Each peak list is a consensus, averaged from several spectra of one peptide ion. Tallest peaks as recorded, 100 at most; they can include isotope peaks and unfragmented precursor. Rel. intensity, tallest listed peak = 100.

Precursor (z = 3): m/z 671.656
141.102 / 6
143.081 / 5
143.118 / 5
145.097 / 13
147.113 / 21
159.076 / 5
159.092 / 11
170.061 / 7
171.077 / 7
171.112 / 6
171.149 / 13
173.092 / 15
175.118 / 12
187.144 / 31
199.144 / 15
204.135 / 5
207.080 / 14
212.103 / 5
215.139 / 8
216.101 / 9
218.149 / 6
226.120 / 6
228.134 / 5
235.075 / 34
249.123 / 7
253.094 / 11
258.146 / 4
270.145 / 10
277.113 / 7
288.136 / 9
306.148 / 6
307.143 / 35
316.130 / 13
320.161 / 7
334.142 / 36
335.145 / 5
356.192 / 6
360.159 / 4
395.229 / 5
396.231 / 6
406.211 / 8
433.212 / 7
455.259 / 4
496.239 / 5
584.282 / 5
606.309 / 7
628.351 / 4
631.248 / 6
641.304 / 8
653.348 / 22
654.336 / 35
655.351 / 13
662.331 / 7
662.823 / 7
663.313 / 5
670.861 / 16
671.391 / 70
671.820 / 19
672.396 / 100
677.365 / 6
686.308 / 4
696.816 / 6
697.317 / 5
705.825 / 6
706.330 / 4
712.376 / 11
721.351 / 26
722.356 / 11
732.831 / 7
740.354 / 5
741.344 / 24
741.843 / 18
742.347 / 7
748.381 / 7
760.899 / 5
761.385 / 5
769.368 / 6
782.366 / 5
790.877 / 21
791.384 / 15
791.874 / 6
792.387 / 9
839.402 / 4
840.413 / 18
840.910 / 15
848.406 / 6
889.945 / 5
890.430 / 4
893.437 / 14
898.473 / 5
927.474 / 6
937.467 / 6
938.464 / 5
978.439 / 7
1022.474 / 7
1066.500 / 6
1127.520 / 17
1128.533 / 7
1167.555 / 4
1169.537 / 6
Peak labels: 147.11 -> y(1); 307.14 -> y(2); 406.21 -> y(3); 937.47 -> y(7); 1066.50 -> y(8); 1167.56 -> y(9); 584.28 -> y(9)++; 641.30 -> y(10)++; 705.83 -> y(11)++; 741.34 -> y(12)++; 790.88 -> y(13)++; 840.41 -> y(14)++; 889.95 -> y(15)++; 235.08 -> b(2); 334.14 -> b(3); 433.21 -> b(4); 696.82 -> y(11)-H2O++; 732.83 -> y(12)-NH3++; 782.37 -> y(13)-NH3++; 171.08 -> b(2)-CH4SO; 270.15 -> b(3)-CH4SO; 316.13 -> b(3)-H2O; 207.08 -> a(2); 306.15 -> a(3); 335.15 -> b(3) isotope; 697.32 -> y(11)-H2O++ isotope; 706.33 -> y(11)++ isotope; 741.84 -> y(12)++ isotope; 742.35 -> y(12)++ 2nd isotope; 791.38 -> y(13)++ isotope; 791.87 -> y(13)++ 2nd isotope; 792.39 -> y(13)++ 3rd isotope; 840.91 -> y(14)++ isotope; 938.46 -> y(7) isotope
Best candidate: M[+15.9949]SVVVAENTEHH[+15.9949]QLVC[+57.0215]K
Probability correct: 0.50
Other contenders: M[+15.9949]SVVVAENTEH[+15.9949]HQLVC[+57.0215]K, probability 0.50
Localization is not certain.
Protein: Magnesium-transporting ATPase, P-type 1 (mgtA, P0ABB8)
Position in protein: 452-468

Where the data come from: organism=Escherichia coli. Ion dissociation was performed by HCD.